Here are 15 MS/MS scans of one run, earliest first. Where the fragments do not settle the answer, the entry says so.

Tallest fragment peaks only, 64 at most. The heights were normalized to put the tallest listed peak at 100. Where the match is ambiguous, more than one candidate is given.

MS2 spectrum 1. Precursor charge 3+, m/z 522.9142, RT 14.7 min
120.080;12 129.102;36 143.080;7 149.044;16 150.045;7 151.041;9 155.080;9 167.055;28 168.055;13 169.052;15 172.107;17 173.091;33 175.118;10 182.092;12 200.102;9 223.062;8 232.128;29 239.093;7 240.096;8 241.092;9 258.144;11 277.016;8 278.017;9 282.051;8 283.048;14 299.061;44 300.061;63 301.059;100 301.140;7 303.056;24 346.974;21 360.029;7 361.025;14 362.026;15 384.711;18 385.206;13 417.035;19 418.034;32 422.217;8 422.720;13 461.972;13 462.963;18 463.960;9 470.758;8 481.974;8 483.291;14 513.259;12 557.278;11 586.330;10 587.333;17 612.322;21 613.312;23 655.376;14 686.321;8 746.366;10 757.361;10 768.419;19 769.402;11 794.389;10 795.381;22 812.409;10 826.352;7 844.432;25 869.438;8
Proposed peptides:
  KSSSNASFAESTGHR via the M+1 peak: 75%
  anything else: 25%
Annotated peaks: 120.080 = imm. F | 143.080 = b3-H2O²⁺ | 175.118 = y1 | 557.278 = y5 | 686.321 = y6 | 757.361 = y7

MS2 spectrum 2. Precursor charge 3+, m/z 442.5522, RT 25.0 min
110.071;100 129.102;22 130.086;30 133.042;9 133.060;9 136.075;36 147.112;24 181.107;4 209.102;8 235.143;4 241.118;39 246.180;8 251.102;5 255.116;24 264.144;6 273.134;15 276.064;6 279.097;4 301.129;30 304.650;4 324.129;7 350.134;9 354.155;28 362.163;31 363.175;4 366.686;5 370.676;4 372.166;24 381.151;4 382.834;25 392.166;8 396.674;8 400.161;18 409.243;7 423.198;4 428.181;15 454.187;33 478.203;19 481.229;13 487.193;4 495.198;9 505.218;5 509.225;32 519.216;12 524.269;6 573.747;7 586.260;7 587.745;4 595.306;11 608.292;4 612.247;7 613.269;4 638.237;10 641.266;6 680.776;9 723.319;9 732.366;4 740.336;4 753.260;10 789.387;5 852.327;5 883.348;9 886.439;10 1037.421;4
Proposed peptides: not identified

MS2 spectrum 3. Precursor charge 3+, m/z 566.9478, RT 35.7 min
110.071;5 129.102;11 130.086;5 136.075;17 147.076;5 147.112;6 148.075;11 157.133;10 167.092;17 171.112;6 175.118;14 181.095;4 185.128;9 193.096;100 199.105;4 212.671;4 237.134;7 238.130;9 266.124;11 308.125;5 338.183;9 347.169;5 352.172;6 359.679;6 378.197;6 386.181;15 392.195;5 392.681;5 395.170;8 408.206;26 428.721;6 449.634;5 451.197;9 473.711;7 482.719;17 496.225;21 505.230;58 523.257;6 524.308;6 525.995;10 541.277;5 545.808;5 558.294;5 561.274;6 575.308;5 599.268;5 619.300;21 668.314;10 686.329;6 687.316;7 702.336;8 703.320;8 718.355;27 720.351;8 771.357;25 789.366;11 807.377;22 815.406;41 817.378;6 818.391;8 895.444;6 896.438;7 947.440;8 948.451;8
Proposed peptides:
  (cam)-HAEKYPTPPAVC(cam)SGK: 45%
  H(cam)AEKYPTPPAVC(cam)SGK: 30%
  anything else: 25%
The fragments leave the site open.
Annotated peaks (top candidate): 110.071 = imm. H | 129.102 = y1-H2O | 130.086 = y1-NH3 | 136.075 = imm. Y | 147.112 = y1 | 167.092 = a1 | 238.130 = a2 | 266.124 = b2 | 359.679 = y7²⁺ | 392.195 = b6²⁺ | 395.170 = b3 | 408.206 = y8²⁺ | 451.197 = y4 | 523.257 = b4 | 561.274 = p-NH3³⁺ | 668.314 = b5-H2O | 686.329 = b5 | 718.355 = y7 | 815.406 = y8

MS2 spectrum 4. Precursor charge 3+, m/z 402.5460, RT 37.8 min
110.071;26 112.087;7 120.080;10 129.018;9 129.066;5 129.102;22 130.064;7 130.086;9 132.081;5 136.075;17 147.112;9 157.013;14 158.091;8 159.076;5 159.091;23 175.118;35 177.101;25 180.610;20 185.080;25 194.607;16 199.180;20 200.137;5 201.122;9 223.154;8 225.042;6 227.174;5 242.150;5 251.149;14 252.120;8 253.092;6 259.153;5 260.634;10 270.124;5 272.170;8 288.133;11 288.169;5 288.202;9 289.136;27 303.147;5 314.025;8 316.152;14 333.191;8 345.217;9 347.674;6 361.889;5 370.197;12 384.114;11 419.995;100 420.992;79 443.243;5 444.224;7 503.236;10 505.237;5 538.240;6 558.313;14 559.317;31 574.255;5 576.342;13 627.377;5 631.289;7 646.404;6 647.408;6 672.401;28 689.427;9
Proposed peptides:
  HLHDQLQWK via the M+1 peak: 99%
PTMs: none; Bonds covered: 6 of 8
Annotated peaks: 110.071 = imm. H | 129.102 = y1-H2O | 130.086 = y1-NH3 | 147.112 = y1 | 159.091 = imm. W | 194.607 = b3²⁺ | 223.154 = a2 | 251.149 = b2 | 252.120 = b4²⁺ | 316.152 = b5²⁺ | 333.191 = y2 | 370.197 = b3-H2O | 444.224 = y3-NH3 | 503.236 = b4 | 631.289 = b5

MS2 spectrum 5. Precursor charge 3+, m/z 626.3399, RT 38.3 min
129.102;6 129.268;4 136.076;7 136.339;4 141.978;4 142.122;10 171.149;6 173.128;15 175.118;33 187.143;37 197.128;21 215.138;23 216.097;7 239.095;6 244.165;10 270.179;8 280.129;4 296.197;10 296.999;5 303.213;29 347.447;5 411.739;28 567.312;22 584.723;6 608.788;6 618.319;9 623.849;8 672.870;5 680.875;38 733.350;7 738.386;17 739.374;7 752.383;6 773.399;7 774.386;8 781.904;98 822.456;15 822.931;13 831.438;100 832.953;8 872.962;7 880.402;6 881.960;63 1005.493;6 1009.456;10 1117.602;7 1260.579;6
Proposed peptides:
  ITVSDNLPVDRHPEKR via the M+1 peak: 99%
PTMs: none; Bonds covered: 10 of 15
Annotated peaks: 175.118 = y1 | 187.143 = a2 | 197.128 = b2-H2O | 215.138 = b2 | 296.197 = b3-H2O | 303.213 = y2 | 411.739 = y6²⁺ | 567.312 = y9²⁺ | 623.849 = y10²⁺ | 680.875 = y11²⁺ | 738.386 = y12²⁺ | 781.904 = y13²⁺ | 822.931 = y14-NH3²⁺ | 831.438 = y14²⁺ | 872.962 = y15-H2O²⁺ | 881.960 = y15²⁺

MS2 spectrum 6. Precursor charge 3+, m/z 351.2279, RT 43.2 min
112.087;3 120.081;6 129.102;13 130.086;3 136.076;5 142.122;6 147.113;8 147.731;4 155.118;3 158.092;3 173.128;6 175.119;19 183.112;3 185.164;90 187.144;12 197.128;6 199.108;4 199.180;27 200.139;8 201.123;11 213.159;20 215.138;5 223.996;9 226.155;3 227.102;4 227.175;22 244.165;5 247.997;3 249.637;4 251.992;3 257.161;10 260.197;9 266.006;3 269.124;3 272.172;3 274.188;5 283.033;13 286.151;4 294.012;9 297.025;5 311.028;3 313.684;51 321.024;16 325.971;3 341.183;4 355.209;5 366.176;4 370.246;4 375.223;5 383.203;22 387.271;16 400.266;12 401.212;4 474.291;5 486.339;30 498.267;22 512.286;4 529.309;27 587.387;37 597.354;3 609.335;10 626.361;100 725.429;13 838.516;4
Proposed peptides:
  VILVPERPK via the M+1 peak: 99%
PTMs: none; Bonds covered: 7 of 8
Annotated peaks: 112.087 = imm. R-NH3 | 129.102 = y1-H2O | 130.086 = y1-NH3 | 147.113 = y1 | 185.164 = a2 | 197.128 = internal VP | 199.108 = internal PE-CO | 199.180 = internal IL-CO | 213.159 = b2 | 226.155 = y2-H2O | 227.102 = internal PE | 227.175 = internal IL | 244.165 = y2 | 286.151 = internal ER | 313.684 = y5²⁺ | 383.203 = internal PER | 400.266 = y3 | 512.286 = y4-NH3 | 529.309 = y4 | 609.335 = y5-NH3 | 626.361 = y5 | 725.429 = y6 | 838.516 = y7

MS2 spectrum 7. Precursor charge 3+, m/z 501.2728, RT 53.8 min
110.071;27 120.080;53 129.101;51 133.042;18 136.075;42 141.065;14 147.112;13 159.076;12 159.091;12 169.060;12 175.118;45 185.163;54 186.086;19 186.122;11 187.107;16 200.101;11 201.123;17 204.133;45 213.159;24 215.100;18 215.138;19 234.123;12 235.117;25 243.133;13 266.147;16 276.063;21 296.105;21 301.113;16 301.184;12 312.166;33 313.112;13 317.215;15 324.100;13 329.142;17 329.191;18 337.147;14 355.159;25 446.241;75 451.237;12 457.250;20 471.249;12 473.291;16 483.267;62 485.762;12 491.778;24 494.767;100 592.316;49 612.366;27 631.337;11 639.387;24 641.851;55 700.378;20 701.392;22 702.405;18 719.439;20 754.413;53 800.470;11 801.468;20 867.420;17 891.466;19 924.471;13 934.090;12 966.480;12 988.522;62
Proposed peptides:
  ANDVIPHDTLHLR via the M+1 peak: 90%
PTMs: none; Bonds covered: 7 of 12
Annotated peaks: 110.071 = imm. H | 169.060 = b2-NH3 | 175.118 = y1 | 186.086 = b2 | 301.113 = b3 | 329.142 = internal NDV | 446.241 = y7²⁺ | 485.762 = y8-H2O²⁺ | 494.767 = y8²⁺ | 639.387 = y5 | 754.413 = y6 | 891.466 = y7 | 988.522 = y8

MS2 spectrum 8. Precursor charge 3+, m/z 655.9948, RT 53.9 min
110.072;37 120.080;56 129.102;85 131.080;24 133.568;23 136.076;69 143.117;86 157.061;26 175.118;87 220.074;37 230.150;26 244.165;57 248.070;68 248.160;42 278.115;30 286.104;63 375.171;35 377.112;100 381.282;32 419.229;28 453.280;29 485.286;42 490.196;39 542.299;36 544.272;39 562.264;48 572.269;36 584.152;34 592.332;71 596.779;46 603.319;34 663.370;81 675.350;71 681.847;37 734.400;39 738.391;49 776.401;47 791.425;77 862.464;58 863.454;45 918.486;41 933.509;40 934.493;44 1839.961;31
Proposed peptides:
  SC(cam)ELLGDKEAAGAASSGLTK via the M+1 peak: 99%
PTMs: carbamidomethylation on C2; Bonds covered: 11 of 19
Annotated peaks: 129.102 = y1-H2O | 220.074 = a2 | 230.150 = y2-H2O | 248.070 = b2 | 248.160 = y2 | 377.112 = b3 | 490.196 = b4 | 592.332 = y6 | 663.370 = y7 | 681.847 = y15²⁺ | 734.400 = y8 | 738.391 = y16²⁺ | 791.425 = y9 | 862.464 = y10 | 933.509 = y11

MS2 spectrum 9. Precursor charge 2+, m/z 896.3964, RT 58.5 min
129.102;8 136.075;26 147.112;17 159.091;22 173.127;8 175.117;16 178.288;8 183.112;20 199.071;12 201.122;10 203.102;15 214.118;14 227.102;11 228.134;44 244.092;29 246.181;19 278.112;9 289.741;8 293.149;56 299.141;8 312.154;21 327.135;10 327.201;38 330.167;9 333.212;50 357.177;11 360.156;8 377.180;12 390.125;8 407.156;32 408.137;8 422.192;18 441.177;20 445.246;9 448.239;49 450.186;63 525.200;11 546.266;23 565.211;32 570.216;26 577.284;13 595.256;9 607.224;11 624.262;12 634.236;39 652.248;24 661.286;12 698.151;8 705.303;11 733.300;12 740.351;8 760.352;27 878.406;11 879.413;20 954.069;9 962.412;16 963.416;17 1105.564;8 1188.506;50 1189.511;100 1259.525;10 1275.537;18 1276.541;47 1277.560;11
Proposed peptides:
  LSEWSPESDVDENQR via the M+1 peak: 99%
PTMs: none; Bonds covered: 9 of 14
Annotated peaks: 159.091 = imm. W | 173.127 = a2 | 175.117 = y1 | 183.112 = b2-H2O | 201.122 = b2 | 312.154 = b3-H2O | 330.167 = b3 | 546.266 = y4 | 661.286 = y5 | 760.352 = y6 | 962.412 = y8 | 963.416 = y8+i | 1188.506 = y10 | 1189.511 = y10+i | 1275.537 = y11 | 1276.541 = y11+i

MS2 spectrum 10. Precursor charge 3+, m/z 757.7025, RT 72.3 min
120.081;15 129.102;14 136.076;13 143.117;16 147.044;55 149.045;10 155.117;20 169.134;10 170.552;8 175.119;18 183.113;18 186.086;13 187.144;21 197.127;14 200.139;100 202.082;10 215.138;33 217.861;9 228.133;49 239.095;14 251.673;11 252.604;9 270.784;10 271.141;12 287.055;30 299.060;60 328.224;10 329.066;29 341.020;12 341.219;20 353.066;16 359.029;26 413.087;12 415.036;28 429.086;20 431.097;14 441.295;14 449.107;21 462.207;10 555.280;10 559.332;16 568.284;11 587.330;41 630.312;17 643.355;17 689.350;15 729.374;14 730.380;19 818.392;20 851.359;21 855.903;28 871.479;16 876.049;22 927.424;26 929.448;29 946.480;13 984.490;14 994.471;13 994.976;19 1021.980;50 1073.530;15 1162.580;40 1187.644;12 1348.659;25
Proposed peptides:
  NIGQFSGFAWSEKEEEKQR via the M+1 peak: 99%
PTMs: none; Bonds covered: 9 of 18
Annotated peaks: 120.081 = imm. F | 175.119 = y1 | 200.139 = a2 | 228.133 = b2 | 689.350 = y5 | 818.392 = y6 | 855.903 = b15²⁺ | 929.448 = y15²⁺ | 946.480 = y7 | 1021.980 = y17²⁺ | 1162.580 = y9 | 1348.659 = y10

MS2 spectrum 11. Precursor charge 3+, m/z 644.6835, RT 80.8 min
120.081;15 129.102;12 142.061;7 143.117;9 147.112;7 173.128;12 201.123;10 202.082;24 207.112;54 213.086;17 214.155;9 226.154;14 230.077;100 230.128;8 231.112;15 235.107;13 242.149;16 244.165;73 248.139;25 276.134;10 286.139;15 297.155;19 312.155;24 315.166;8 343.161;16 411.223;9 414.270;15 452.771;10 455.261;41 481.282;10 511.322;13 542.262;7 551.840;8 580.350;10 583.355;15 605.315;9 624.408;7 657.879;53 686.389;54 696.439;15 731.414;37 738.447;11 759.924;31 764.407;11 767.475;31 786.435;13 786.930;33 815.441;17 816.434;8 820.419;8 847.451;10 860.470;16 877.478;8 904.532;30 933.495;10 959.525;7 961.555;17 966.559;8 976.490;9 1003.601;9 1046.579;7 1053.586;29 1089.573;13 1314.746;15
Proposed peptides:
  (cam)-DGIQFPDVVHALKPNPK: 70%
  anything else: 30%
Annotated peaks: 120.081 = imm. F | 129.102 = y1-H2O | 147.112 = y1 | 202.082 = a2 | 213.086 = internal PD | 214.155 = internal IQ-CO | 226.154 = y2-H2O | 230.077 = b2 | 242.149 = internal IQ | 244.165 = y2 | 248.139 = internal QF-CO | 276.134 = internal QF | 312.155 = internal PDV | 315.166 = a3 | 343.161 = b3 | 411.223 = internal PDVV | 452.771 = y8²⁺ | 455.261 = y4 | 551.840 = y10²⁺ | 583.355 = y5 | 657.879 = y12²⁺ | 696.439 = y6 | 731.414 = y13²⁺ | 767.475 = y7 | 786.435 = y14-H2O²⁺ | 786.930 = y14-NH3²⁺ | 904.532 = y8 | 1003.601 = y9 | 1314.746 = y12

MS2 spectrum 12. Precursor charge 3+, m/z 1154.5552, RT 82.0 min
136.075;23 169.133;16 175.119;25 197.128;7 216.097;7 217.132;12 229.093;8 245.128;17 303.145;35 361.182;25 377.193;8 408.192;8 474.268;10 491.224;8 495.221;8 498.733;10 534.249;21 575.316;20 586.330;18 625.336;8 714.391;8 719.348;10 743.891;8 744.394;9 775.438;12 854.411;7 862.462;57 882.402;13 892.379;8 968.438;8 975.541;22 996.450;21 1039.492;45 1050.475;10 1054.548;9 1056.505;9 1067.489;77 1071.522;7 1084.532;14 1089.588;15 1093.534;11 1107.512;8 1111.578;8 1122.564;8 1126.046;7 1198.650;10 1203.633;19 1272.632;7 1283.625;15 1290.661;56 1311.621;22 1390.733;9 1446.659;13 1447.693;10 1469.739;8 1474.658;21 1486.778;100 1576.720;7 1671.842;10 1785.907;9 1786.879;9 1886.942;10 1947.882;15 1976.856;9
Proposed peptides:
  (cam)-YRPSSAYNAPFYTTNGGAPVSNNISSLTIGER: 35%
  anything else: 65%
Annotated peaks: 136.075 = imm. Y | 169.133 = internal PV-CO | 175.119 = y1 | 197.128 = internal PV | 216.097 = internal TN | 217.132 = internal PF-CO | 229.093 = internal NN | 245.128 = internal PF | 361.182 = y3 | 377.193 = b2 | 408.192 = internal PFY | 474.268 = y4 | 498.733 = b8²⁺ | 534.249 = b9²⁺ | 575.316 = y5 | 719.348 = b6 | 743.891 = y14²⁺ | 744.394 = y14²⁺+i | 775.438 = y7 | 854.411 = a7 | 862.462 = y8 | 882.402 = b7 | 975.541 = y9 | 996.450 = b8 | 1039.492 = a9 | 1050.475 = b9-NH3 | 1067.489 = b9 | 1089.588 = y10 | 1203.633 = y11 | 1272.632 = y12-H2O | 1290.661 = y12 | 1311.621 = b11 | 1469.739 = y14-NH3 | 1474.658 = b12 | 1486.778 = y14 | 1671.842 = y17 | 1785.907 = y18 | 1886.942 = y19

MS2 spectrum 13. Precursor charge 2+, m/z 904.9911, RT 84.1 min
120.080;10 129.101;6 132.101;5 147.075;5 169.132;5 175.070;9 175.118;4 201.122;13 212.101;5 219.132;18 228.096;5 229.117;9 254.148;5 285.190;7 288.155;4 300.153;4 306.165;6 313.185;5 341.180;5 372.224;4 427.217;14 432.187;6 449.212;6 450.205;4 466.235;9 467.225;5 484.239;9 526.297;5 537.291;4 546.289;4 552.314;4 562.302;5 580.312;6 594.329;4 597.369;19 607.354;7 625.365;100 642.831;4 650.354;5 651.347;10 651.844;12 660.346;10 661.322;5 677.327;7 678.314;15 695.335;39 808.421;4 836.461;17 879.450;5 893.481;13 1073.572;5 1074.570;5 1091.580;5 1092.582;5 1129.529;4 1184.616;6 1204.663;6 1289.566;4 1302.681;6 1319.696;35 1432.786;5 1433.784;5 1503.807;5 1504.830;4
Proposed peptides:
  KGVSGPVPNGPTLDIASSL: 99%
PTMs: none; Precursor mass error: -0.2 ppm; Bonds covered: 13 of 18
Annotated peaks: 132.101 = y1 | 147.075 = internal SS-CO | 175.070 = internal SS | 201.122 = y2-H2O | 212.101 = internal PN | 219.132 = y2 | 229.117 = internal LD | 254.148 = internal GPV | 285.190 = b3 | 288.155 = y3-H2O | 300.153 = internal DIA | 306.165 = y3 | 341.180 = internal VSGP | 372.224 = b4 | 427.217 = internal PTLD | 467.225 = internal PNGPT | 526.297 = b6 | 537.291 = b12-H2O²⁺ | 546.289 = b12²⁺ | 594.329 = b13-NH3²⁺ | 597.369 = a7 | 607.354 = b7-H2O | 625.365 = b7 | 651.347 = b14-H2O²⁺ | 651.844 = b14-NH3²⁺ | 660.346 = b14²⁺ | 836.461 = b9 | 893.481 = b10 | 1073.572 = b12-H2O | 1074.570 = b12-NH3 | 1091.580 = b12 | 1092.582 = b12+i | 1184.616 = y12 | 1204.663 = b13 | 1302.681 = b14-NH3 | 1319.696 = b14 | 1432.786 = b15 | 1433.784 = b15+i | 1503.807 = b16

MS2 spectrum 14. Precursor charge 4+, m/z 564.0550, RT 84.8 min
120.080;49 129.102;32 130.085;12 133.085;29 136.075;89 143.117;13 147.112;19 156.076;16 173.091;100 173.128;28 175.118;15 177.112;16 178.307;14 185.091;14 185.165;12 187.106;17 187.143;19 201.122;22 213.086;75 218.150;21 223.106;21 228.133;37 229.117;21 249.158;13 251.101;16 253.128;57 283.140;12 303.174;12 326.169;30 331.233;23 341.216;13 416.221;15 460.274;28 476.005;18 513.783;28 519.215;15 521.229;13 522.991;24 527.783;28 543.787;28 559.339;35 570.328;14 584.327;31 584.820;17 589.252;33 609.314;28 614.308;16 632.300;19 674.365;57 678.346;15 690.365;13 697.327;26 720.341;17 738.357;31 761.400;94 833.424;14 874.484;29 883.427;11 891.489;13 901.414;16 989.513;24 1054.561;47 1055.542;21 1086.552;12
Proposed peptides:
  (cam)-KKFETLSYLPDLSDVELAK: 50%
  KKFE(cam)TLSYLPDLSDVELAK: 15%
  anything else: 35%
The fragments leave the site open.
Annotated peaks (top candidate): 120.080 = imm. F | 129.102 = y1-H2O | 130.085 = y1-NH3 | 136.075 = imm. Y | 147.112 = y1 | 201.122 = y2-NH3 | 218.150 = y2 | 326.169 = internal LPD | 331.233 = y3 | 460.274 = y4 | 527.783 = b8²⁺ | 543.787 = y10²⁺ | 559.339 = y5 | 584.327 = b9²⁺ | 674.365 = y6 | 690.365 = b11²⁺ | 761.400 = y7 | 874.484 = y8 | 891.489 = b7 | 989.513 = y9 | 1054.561 = b8 | 1086.552 = y10

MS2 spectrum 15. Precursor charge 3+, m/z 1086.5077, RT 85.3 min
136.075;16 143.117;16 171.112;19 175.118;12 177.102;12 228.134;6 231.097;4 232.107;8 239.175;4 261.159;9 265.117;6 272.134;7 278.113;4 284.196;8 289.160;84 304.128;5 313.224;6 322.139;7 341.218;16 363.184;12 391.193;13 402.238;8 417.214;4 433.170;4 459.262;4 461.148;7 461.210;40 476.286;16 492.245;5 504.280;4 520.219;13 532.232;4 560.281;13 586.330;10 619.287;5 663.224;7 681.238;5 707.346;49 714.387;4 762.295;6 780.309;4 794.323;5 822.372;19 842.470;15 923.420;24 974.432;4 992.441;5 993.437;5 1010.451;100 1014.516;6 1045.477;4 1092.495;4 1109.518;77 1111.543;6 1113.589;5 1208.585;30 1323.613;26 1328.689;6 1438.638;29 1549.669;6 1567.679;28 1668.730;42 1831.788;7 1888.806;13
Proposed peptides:
  (cam)-FWEVIC(cam)DEHGIDHTGQYVGDSPLQLER: 35%
  anything else: 65%
Annotated peaks: 136.075 = imm. Y | 175.118 = y1 | 177.102 = a1 | 363.184 = a2 | 520.219 = b3 | 619.287 = b4 | 842.470 = y7 | 1014.516 = y9 | 1113.589 = y10

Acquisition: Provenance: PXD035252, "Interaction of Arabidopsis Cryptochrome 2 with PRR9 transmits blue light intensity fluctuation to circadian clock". Material from Arabidopsis thaliana was analysed. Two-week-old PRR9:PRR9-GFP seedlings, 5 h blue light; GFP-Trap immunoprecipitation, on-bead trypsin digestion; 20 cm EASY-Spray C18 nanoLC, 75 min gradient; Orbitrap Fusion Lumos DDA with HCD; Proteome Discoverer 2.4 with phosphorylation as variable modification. Sample conditions: genotype: PRR9:PRR9-GFP transgenic; material: seedlings; treatment: blue light 40 µmol m-2 s-1; time: 5 h blue light from ZT0 (ZT5); medium: MS medium with 3% sucrose; extract: GFP-Trap immunoprecipitation of PRR9-GFP, on-bead trypsin digest. enzyme=trypsin. MS instrument: Orbitrap Fusion Lumos | fragmentation: HCD.